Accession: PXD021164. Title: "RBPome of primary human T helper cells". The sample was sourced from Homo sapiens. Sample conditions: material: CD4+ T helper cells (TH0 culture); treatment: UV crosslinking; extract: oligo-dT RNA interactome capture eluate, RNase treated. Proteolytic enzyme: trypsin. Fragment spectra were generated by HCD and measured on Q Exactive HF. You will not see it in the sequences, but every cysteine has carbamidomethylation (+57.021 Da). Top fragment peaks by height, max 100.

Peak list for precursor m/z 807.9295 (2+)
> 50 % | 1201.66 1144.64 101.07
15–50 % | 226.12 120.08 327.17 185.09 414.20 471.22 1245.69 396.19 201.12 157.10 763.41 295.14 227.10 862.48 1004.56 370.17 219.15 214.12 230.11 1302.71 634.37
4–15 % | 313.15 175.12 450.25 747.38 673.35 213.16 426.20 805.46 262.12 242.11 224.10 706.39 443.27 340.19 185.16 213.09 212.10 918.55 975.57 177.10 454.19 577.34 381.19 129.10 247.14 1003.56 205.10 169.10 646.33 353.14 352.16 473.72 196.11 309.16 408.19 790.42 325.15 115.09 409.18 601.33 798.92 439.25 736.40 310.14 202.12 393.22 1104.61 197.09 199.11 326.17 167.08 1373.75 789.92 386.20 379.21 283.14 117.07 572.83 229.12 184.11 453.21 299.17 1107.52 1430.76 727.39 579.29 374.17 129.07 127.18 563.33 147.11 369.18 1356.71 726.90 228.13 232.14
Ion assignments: none made
Sequence: no confident match
Precursor neutral mass: 1613.844 Da